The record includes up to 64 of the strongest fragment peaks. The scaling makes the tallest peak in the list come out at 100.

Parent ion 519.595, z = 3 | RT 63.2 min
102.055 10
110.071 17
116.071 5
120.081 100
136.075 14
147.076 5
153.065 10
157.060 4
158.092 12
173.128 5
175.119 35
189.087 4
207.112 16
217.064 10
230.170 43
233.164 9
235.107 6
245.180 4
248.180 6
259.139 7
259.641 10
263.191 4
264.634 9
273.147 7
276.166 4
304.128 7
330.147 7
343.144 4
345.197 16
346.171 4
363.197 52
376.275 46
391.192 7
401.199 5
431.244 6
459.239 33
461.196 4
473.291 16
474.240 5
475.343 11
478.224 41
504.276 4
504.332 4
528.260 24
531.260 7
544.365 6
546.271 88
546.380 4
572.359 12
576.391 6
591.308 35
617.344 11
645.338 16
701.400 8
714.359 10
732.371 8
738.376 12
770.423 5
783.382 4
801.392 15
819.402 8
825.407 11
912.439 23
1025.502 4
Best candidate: [+229.1629]-DNSVSSFLDSTR (99%)
Molecular formula: C62[13C]4H106N17[15N]O25
Theoretical neutral mass: 1555.7681 Da
Intensity explained: 68%
Bonds covered: 11 of 11
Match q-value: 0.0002
Species: Mus musculus
Ions assigned:
120.081  Imm-F
546.271  b3
363.197  y3
230.170  tag ion
478.224  y4
591.308  y5
175.119  y1
459.239  b2
528.260  b3-H2O
912.439  y8
345.197  b1
207.112  int(SF-CO)
645.338  b4
801.392  b6-H2O
738.376  y6
158.092  y1-NH3
617.344  a4
825.407  y7
714.359  b5-H2O
819.402  b6
732.371  b5
259.139  y2-NH3
235.107  int(SF)
431.244  a2
461.196  y4-NH3
276.166  y2
189.087  int(ST)
346.171  y3-NH3

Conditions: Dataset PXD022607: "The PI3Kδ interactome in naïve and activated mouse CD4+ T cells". Organism: Mus musculus. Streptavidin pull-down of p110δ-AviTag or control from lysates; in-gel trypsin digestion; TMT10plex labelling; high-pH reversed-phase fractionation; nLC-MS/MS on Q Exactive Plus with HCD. Recorded for this sample: material: CD4+ T cell blasts; extract: streptavidin affinity purification; mixed: p110δ-AviTag vs control pull-down, unstimulated vs TCR-stimulated. Proteins were subjected to digestion with trypsin. Instrument: Q Exactive Plus, HCD.